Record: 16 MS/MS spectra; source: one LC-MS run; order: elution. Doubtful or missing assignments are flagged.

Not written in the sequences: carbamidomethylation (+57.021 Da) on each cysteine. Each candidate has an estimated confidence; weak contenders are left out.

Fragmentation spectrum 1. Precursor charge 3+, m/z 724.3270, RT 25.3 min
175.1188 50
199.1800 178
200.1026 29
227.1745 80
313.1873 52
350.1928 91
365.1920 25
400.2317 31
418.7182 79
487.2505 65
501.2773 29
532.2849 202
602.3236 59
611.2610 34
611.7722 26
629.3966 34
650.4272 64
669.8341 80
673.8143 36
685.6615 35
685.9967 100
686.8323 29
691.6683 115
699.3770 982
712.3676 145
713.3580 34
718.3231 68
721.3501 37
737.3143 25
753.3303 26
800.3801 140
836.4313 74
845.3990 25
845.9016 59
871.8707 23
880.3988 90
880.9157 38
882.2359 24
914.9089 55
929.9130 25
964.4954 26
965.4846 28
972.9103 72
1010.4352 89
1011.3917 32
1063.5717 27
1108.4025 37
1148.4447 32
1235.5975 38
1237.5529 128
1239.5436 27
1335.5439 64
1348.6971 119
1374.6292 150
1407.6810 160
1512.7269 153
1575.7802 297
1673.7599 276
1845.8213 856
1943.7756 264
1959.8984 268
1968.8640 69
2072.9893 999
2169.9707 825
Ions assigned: {"175.1188": "y1 +R", "400.2317": "y3 +PQ", "501.2773": "y4 +T", "602.3236": "y5 +T", "699.3770": "y6 +P", "350.1928": "y6 2+", "836.4313": "y7 +H", "418.7182": "y7 2+", "964.4954": "y9 +GA", "1063.5717": "y10 +V", "532.2849": "y10 2+", "1235.5975": "y12 +GD", "686.8323": "y13 2+ +H", "972.9103": "y18 2+", "227.1745": "b2 +LL", "1108.4025": "b10", "1335.5439": "b13 +VGA", "721.3501": "y14-H3PO4 2+", "1512.7269": "y15-H3PO4", "800.3801": "y16-H3PO4 2+", "880.3988": "y17-H3PO4 2+", "1959.8984": "y19-H3PO4", "1010.4352": "b10-H3PO4", "1237.5529": "b13-H3PO4", "1374.6292": "b14-H3PO4", "1673.7599": "b17-H3PO4", "199.1800": "a2", "691.6683": "parent-H3PO4 3+", "718.3231": "parent-H2O 3+", "365.1920": "int VGAH"}
Proposed sequence: LLSCSAS(ph)HGDVGAHPTTPQR (strong)
Matched intensity: 44%; Bond coverage: 11 of 19; Neutral mass: 2169.959 Da

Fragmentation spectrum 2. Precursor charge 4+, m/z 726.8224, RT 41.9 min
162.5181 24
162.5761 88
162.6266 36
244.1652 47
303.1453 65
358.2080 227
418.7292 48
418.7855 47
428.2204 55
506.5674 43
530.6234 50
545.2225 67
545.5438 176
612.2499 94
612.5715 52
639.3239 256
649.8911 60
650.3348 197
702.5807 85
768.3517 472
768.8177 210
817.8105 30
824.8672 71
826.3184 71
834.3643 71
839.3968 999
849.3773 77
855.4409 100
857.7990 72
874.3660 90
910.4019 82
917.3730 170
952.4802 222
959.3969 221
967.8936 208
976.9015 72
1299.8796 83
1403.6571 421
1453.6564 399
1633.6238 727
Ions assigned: {"358.2080": "y3 +PNK", "639.3239": "y6 +GSH", "768.3517": "y7 +E", "839.3968": "y8 +A", "952.4802": "y9 +I", "826.3184": "b13 2+", "976.9015": "b16 2+ +LST", "303.1453": "b2-NH3", "1633.6238": "b13-H2O", "817.8105": "b13-NH3 2+", "917.3730": "b15-H2O 2+", "967.8936": "b16-H2O 2+"}
Proposed sequence: YRPS(ph)SEHHNDNFSLSTIAEGSHPNK (very weak) / YRPSS(ph)EHHNDNFSLSTIAEGSHPNK (very weak) / YRPSSEHHNDNFS(ph)LSTIAEGSHPNK (very weak) / Y(ph)RPSSEHHNDNFSLSTIAEGSHPNK (very weak)
These differ only in where the modification sits.
Source protein: Chondroitin sulfate proteoglycan 5-like isoform X5 (LOC113115884, A0A6P6R360); Residues: 424-448; Neutral mass: 2903.260 Da

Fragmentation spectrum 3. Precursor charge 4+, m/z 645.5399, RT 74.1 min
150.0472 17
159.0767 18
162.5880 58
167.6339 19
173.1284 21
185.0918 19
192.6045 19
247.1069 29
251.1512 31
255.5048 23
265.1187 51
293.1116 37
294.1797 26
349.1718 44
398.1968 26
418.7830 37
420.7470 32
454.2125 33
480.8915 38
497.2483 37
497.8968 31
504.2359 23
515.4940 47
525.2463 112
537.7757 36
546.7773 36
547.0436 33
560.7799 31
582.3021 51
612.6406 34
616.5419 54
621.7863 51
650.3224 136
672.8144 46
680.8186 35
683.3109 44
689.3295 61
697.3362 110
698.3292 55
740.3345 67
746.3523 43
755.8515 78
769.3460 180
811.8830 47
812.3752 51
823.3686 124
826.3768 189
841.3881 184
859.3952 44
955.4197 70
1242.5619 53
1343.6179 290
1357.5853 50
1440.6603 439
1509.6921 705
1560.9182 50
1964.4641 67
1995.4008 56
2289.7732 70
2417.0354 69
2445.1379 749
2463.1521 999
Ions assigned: {"294.1797": "y2 +FK", "454.2125": "y3 +C", "582.3021": "y4 +K", "697.3362": "y5 +D", "349.1718": "y5 2+", "826.3768": "y6 +E", "955.4197": "y7 +E", "1242.5619": "y10 +SSL", "621.7863": "y10 2+", "1343.6179": "y11 +T", "1440.6603": "y12 +P", "480.8915": "y12 3+", "293.1116": "b2 +EY", "859.3952": "b8", "1509.6921": "y13-H3PO4", "811.8830": "y14-H3PO4 2+", "525.2463": "b4-H2O", "683.3109": "b6-H2O", "740.3345": "b7-H2O", "841.3881": "b8-H2O", "265.1187": "a2", "159.0767": "int SA", "251.1512": "int LH"}
Proposed sequence: EYLHSAGTIS(ph)PTSSLEEDKCFK (very strong)
Matched intensity: 43%; Bond coverage: 11 of 21; Neutral mass: 2578.130 Da

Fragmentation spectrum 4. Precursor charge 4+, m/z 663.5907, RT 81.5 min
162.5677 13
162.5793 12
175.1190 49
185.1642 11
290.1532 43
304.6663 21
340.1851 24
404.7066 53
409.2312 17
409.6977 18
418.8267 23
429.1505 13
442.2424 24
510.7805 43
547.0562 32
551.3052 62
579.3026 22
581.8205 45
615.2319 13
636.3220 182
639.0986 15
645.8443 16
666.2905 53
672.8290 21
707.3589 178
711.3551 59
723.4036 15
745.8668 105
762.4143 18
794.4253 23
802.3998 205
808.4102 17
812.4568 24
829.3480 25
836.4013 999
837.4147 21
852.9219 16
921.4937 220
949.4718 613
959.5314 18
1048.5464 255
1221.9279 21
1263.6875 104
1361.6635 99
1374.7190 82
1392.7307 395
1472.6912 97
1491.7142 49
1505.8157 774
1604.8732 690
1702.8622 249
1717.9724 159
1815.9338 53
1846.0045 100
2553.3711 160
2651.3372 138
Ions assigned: {"175.1190": "y1 +R", "409.2312": "y3 +PH", "711.3551": "y7", "1361.6635": "y12", "745.8668": "y13 2+ +E", "802.3998": "y14 2+ +I", "1702.8622": "y15 +V", "1815.9338": "y16 +I", "442.2424": "b4", "579.3026": "b5 +H", "290.1532": "b5 2+", "636.3220": "b6 +G", "707.3589": "b7 +A", "836.4013": "b8 +E", "949.4718": "b9 +I", "1048.5464": "b10 +V", "645.8443": "b12 2+ +IE", "581.8205": "y11-H3PO4 2+", "1263.6875": "y12-H3PO4", "672.8290": "y12-NH3 2+", "1392.7307": "y13-H3PO4", "1472.6912": "y13-H2O", "1505.8157": "y14-H3PO4", "1604.8732": "y15-H3PO4", "1717.9724": "y16-H3PO4", "959.5314": "y18-H3PO4 2+", "409.6977": "b8-H2O 2+", "1374.7190": "b13-NH3", "551.3052": "a5", "808.4102": "a8", "921.4937": "a9", "639.0986": "parent-H3PO4 4+", "2651.3372": "parent"}
Proposed sequence: ARVDHGAEIVIETLRLS(ph)GGTSPHR (moderate) / ARVDHGAEIVIETLRLSGGTS(ph)PHR (very weak) / ARVDHGAEIVIET(ph)LRLSGGTSPHR (very weak)
These differ only in where the modification sits.
Source protein: Microtubule-associated protein (LOC113108378, A0A6P6Q501); Residues: 1657-1680; Neutral mass: 2650.334 Da

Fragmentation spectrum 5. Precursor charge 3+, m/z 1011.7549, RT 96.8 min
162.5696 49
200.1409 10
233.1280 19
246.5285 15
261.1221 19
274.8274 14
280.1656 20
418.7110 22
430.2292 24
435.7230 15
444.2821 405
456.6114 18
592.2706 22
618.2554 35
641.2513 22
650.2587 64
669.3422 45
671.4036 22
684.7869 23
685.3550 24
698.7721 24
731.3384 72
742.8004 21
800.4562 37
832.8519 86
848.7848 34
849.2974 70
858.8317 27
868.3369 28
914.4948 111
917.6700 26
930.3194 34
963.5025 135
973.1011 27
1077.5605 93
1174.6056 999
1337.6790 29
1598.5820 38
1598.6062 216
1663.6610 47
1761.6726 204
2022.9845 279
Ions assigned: {"444.2821": "y4", "671.4036": "y6 +NI", "800.4562": "y7 +E", "914.4948": "y8 +N", "1077.5605": "y9 +Y", "1174.6056": "y10 +P", "1337.6790": "y11 +Y", "669.3422": "y11 2+", "848.7848": "b14 2+", "930.3194": "b15 2+ +Y", "641.2513": "b11-H3PO4 2+", "698.7721": "b12-H3PO4 2+", "1598.6062": "b14-H3PO4", "1761.6726": "b15-H3PO4", "233.1280": "int YP-CO", "261.1221": "int YP", "618.2554": "int PYNEN", "731.3384": "int PYNENI"}
Proposed sequence: KKQGS(ph)IDS(ph)DMEDSDYPYNENIPSIK (moderate) / KKQGS(ph)IDSDMEDS(ph)DYPYNENIPSIK (very weak)
These differ only in where the modification sits.
Source protein: Anion exchange protein (slc4a4a, A0A6P6K565); Residues: 1025-1049; Neutral mass: 3032.243 Da

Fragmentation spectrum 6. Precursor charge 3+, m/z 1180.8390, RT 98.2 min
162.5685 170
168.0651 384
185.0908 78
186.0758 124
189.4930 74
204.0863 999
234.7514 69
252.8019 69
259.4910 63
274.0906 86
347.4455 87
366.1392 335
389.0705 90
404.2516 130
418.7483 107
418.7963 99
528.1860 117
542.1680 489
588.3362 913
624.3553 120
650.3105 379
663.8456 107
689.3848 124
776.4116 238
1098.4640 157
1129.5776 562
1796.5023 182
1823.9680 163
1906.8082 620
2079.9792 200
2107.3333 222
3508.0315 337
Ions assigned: {"404.2516": "y4", "588.3362": "y6 +PS", "689.3848": "y7 +T", "776.4116": "y8 +S", "1129.5776": "y11 +PQQ", "1098.4640": "b10"}
Proposed sequence: GTPVQHS(ph)PVDGECLEGEMIQS(ph)PQQSTPSSGLK (weak) / GT(ph)PVQHSPVDGECLEGEMIQS(ph)PQQSTPSSGLK (very weak)
These differ only in where the modification sits.
Neutral mass: 3539.495 Da

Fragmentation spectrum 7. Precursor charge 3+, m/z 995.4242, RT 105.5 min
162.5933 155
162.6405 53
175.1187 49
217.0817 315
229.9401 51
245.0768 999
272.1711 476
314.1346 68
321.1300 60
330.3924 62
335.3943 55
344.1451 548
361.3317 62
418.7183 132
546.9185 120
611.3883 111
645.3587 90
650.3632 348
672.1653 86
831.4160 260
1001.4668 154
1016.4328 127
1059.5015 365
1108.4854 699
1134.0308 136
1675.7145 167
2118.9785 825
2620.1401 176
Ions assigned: {"175.1187": "y1 +R", "272.1711": "y2 +P", "1016.4328": "y8", "1675.7145": "y15", "1108.4854": "y20 2+", "245.0768": "b2 +DE", "344.1451": "b3 +V", "831.4160": "y7-H3PO4", "1059.5015": "y20-H3PO4 2+", "217.0817": "a2", "314.1346": "int PTD"}
Proposed sequence: DEVYDFPTDVQGESALSDSPHQQS(ph)PR (strong)
Matched intensity: 60%; Bond coverage: 7 of 25; Source protein: Microtubule-associated protein (LOC113042654, A0A6P6JD67); Residues: 273-298; Neutral mass: 2983.251 Da

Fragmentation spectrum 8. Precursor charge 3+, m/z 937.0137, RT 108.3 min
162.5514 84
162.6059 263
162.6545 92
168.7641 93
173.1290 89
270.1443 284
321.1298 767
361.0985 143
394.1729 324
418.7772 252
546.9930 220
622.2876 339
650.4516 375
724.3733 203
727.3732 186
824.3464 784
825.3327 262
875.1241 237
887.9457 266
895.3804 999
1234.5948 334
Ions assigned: {"394.1729": "y3 +SCK", "622.2876": "y5 +DL", "824.3464": "y7 +SD", "895.3804": "y8 +A", "825.3327": "b7", "270.1443": "b3-H3PO4", "727.3732": "b7-H3PO4"}
Proposed sequence: S(ph)LSITQDQEYES(ph)DEEASDDLSCK (very weak) / SLS(ph)ITQDQEYES(ph)DEEASDDLSCK (very weak) / S(ph)LSITQDQEY(ph)ESDEEASDDLSCK (very weak) / SLS(ph)ITQDQEY(ph)ESDEEASDDLSCK (very weak)
These differ only in where the modification sits.
Neutral mass: 2808.019 Da

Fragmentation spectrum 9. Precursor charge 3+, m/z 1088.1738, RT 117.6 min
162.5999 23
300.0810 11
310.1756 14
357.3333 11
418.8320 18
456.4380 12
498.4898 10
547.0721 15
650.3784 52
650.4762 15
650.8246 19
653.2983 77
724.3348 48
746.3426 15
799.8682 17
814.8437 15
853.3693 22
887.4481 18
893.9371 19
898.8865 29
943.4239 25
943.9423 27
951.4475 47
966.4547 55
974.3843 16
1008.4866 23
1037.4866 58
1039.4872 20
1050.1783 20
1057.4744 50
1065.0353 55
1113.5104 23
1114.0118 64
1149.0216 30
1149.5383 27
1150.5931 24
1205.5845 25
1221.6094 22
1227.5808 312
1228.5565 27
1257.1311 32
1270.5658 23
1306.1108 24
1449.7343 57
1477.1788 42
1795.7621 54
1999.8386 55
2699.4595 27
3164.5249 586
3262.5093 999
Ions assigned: {"310.1756": "y2 +YK", "653.2983": "y5 +PMD", "724.3348": "y6 +A", "853.3693": "y7 +E", "966.4547": "y8 +L", "1037.4866": "y9 +A", "1150.5931": "y10 +L", "1449.7343": "y13 +ADL", "1999.8386": "b17", "1113.5104": "b19 2+ +LL", "1149.0216": "b20 2+ +A", "1205.5845": "b21 2+ +L", "1477.1788": "b26 2+", "1795.7621": "b15-H2O", "898.8865": "b15-NH3 2+", "893.9371": "b16-H3PO4 2+", "951.4475": "b17-H3PO4 2+", "3262.5093": "parent"}
Proposed sequence: VTQREHSNEHVTES(ph)VADLLALEAPMDYK (weak) / VTQREHSNEHVT(ph)ESVADLLALEAPMDYK (very weak) / VTQREHS(ph)NEHVTESVADLLALEAPMDYK (very weak) / VT(ph)QREHSNEHVTESVADLLALEAPMDYK (very weak)
These differ only in where the modification sits.
Neutral mass: 3261.500 Da

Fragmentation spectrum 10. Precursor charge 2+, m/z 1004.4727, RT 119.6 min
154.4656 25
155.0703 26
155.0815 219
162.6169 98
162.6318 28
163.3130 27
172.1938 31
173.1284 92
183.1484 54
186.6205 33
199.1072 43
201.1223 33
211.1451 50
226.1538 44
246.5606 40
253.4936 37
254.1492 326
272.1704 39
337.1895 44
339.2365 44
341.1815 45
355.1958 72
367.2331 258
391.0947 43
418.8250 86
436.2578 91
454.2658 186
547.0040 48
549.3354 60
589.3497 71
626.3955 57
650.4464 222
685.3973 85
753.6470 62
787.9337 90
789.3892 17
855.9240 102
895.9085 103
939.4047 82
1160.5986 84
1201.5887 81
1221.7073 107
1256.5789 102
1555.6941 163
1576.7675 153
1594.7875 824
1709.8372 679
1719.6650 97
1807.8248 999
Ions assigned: {"939.4047": "y8", "1807.8248": "y18", "201.1223": "b2 +SL", "355.1958": "b4 +PG", "454.2658": "b5 +V", "199.1072": "y2-H3PO4", "1256.5789": "y13-H3PO4", "1709.8372": "y18-H3PO4", "337.1895": "b4-H2O", "436.2578": "b5-H2O", "549.3354": "b6-H2O", "173.1284": "a2", "254.1492": "int PGV", "367.2331": "int LPGV"}
Proposed sequence: SLPGVLSGSSSPHLGTAYT(ph)P (very weak) / SLPGVLSGSSS(ph)PHLGTAYTP (very weak) / SLPGVLSGSSSPHLGT(ph)AYTP (very weak) / SLPGVLSGSS(ph)SPHLGTAYTP (very weak)
These differ only in where the modification sits.
Source protein: Chondroitin sulfate proteoglycan 5b isoform X1 (cspg5b, A0A6P6RIY3); Residues: 532-551; Neutral mass: 2006.931 Da

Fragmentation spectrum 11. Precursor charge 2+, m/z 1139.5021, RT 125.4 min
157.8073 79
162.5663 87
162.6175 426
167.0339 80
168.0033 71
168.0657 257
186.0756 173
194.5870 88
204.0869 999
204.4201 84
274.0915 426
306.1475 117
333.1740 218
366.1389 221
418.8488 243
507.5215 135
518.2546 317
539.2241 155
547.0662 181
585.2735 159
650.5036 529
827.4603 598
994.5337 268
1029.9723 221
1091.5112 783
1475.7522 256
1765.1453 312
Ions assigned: {"333.1740": "y3 +GEK", "518.2546": "y5 +GQ", "827.4603": "y8 +PVL", "1091.5112": "y10 +PS(ph)", "306.1475": "b3 +SAF"}
Proposed sequence: SAFT(ph)PATLSGSSPS(ph)PVLGQGEK (very weak) / SAFTPAT(ph)LSGSSPS(ph)PVLGQGEK (very weak) / SAFTPATLS(ph)GSSPS(ph)PVLGQGEK (very weak) / SAFTPATLSGSS(ph)PS(ph)PVLGQGEK (very weak)
These differ only in where the modification sits.
Neutral mass: 2276.990 Da

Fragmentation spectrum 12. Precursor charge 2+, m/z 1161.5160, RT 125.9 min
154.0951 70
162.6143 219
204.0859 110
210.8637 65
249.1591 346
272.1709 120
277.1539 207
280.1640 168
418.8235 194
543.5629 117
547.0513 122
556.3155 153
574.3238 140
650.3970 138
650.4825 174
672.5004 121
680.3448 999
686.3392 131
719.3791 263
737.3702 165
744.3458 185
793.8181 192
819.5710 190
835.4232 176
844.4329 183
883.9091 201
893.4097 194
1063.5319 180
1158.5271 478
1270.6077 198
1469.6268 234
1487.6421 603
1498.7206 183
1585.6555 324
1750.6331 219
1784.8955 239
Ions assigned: {"272.1709": "y2 +PR", "680.3448": "y6", "1158.5271": "y10", "277.1539": "b2 +YI", "719.3791": "b6-H2O", "249.1591": "a2"}
Proposed sequence: YIYPSLPYS(ph)PITS(ph)PHSSPR (moderate)
Neutral mass: 2321.017 Da

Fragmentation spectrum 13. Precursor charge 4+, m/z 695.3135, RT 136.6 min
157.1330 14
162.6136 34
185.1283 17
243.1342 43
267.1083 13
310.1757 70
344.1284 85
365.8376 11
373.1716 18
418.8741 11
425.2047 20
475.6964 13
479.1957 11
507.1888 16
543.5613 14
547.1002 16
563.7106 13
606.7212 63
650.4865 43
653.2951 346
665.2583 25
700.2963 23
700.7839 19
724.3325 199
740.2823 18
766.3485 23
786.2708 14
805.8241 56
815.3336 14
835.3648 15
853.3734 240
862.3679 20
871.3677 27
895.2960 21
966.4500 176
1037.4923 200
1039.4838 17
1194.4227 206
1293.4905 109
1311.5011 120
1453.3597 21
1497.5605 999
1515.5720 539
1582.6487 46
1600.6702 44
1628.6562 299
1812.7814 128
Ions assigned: {"310.1757": "y2 +YK", "425.2047": "y3 +D", "653.2951": "y5 +PM", "724.3325": "y6 +A", "853.3734": "y7 +E", "966.4500": "y8 +L", "1037.4923": "y9 +A", "267.1083": "b2 +EH", "665.2583": "b11 2+", "700.7839": "b12 2+ +A", "1515.5720": "b13 +D", "1628.6562": "b14 +L", "543.5613": "b14 3+", "871.3677": "b15 2+ +L", "1812.7814": "b16 +A", "835.3648": "y7-H2O", "815.3336": "b7-H3PO4", "606.7212": "b10-H2O 2+", "1311.5011": "b11-H2O", "1497.5605": "b13-H2O", "805.8241": "b14-H2O 2+", "862.3679": "b15-H2O 2+", "1600.6702": "a14", "157.1330": "int LA-CO", "185.1283": "int LA", "243.1342": "int LE", "344.1284": "int PMD", "373.1716": "int SVAD", "507.1888": "int PMDY"}
Proposed sequence: EHS(ph)NEHVTESVADLLALEAPMDYK (moderate) / EHSNEHVT(ph)ESVADLLALEAPMDYK (very weak) / EHSNEHVTES(ph)VADLLALEAPMDYK (very weak)
These differ only in where the modification sits.
Neutral mass: 2777.225 Da

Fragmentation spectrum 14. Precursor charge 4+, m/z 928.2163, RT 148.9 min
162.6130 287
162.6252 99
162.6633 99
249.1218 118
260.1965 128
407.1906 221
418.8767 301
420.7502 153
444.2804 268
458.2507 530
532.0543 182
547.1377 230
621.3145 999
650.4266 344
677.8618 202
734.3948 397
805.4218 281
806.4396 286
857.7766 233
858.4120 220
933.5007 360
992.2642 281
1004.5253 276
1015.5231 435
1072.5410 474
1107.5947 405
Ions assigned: {"458.2507": "y3 +PWR", "621.3145": "y4 +Y", "734.3948": "y5 +L", "805.4218": "y6 +A", "933.5007": "y7 +Q", "1004.5253": "y8 +A", "1015.5231": "y18 2+", "407.1906": "b4", "249.1218": "int FT"}
Proposed sequence: SAFTPATLSGSSPS(ph)PVLGQGEKVEGLQAQALYPWR (very weak) / SAFTPATLSGSS(ph)PSPVLGQGEKVEGLQAQALYPWR (very weak) / SAFTPATLS(ph)GSSPSPVLGQGEKVEGLQAQALYPWR (very weak) / SAFTPATLSGS(ph)SPSPVLGQGEKVEGLQAQALYPWR (very weak)
These differ only in where the modification sits.
Neutral mass: 3708.836 Da

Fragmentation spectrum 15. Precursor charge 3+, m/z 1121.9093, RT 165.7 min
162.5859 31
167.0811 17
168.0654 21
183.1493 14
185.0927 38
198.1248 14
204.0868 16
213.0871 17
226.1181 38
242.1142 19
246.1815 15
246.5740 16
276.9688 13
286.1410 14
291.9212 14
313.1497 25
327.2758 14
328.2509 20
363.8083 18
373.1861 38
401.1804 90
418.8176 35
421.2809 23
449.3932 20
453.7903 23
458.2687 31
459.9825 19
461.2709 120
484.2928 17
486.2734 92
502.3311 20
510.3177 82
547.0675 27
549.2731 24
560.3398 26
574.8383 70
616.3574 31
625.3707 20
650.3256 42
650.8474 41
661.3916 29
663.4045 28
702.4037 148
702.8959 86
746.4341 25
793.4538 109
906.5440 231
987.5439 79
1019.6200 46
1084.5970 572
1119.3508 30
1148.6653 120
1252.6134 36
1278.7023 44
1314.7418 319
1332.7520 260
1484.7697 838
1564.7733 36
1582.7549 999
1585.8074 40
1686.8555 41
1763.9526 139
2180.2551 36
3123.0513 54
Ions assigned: {"246.1815": "y2 +VK", "461.2709": "y4 +TN", "560.3398": "y5 +V", "661.3916": "y6 +T", "987.5439": "y9 +PQT", "1084.5970": "y10 +P", "1582.7549": "y14", "486.2734": "b4", "793.4538": "b7 +PPL", "906.5440": "b8 +I", "1019.6200": "b9 +L", "1148.6653": "b10 +E", "650.8474": "y12-H3PO4 2+", "1484.7697": "y14-H3PO4", "1585.8074": "y15-H3PO4", "1686.8555": "y16-H3PO4", "1332.7520": "b12-H2O", "1763.9526": "b17-H2O", "183.1493": "a2", "167.0811": "int PS-H2O", "185.0927": "int PS", "198.1248": "int PQ-CO", "226.1181": "int PQ", "286.1410": "int TPS", "373.1861": "int PQF", "421.2809": "int PPLI", "663.4045": "int PPLILE"}
Proposed sequence: LPQFPPLILETTASATTPSFS(ph)PPQTTVTNVK (strong)
Matched intensity: 72%; Bond coverage: 12 of 30; Source protein: Microtubule-associated protein (LOC113053035, A0A6P6KM76); Residues: 573-603; Neutral mass: 3362.706 Da

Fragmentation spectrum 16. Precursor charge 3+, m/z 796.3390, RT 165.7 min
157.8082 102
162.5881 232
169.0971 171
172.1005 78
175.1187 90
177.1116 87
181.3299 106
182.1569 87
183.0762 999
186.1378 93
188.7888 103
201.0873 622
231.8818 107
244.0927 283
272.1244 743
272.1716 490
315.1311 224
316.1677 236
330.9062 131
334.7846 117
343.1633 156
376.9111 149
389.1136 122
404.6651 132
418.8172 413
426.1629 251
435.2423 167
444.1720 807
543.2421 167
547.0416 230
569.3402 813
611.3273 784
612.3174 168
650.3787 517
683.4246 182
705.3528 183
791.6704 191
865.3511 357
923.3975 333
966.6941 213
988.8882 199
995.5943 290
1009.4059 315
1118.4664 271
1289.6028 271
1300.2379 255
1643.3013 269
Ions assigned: {"175.1187": "y1 +R", "272.1716": "y2 +P", "611.3273": "y5 +PNQ", "865.3511": "y7 +SS(ph)", "1009.4059": "y9 +GS", "201.0873": "b2 +(ac)-SA", "272.1244": "b3 +A", "444.1720": "b5 +GD", "543.2421": "b6 +V", "183.0762": "b2-H2O", "426.1629": "b5-H2O", "169.0971": "int PA", "244.0927": "int AGD", "315.1311": "int AAGD", "316.1677": "int PAF", "343.1633": "int AGDV"}
Proposed sequence: (ac)-SAAGDVPAFFQNMGSSS(ph)PNQPR (moderate) / (ac)-SAAGDVPAFFQNMGSS(ph)SPNQPR (very weak)
These differ only in where the modification sits.
Neutral mass: 2385.995 Da

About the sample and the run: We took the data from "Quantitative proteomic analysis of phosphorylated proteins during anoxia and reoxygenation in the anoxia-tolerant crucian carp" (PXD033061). The sample analysed here came from Carassius carassius. Conditions of this sample: material: brain; extract: phosphopeptides (TiO2 enrichment). Peptides were generated by digestion with trypsin. Spectra were acquired on Q Exactive.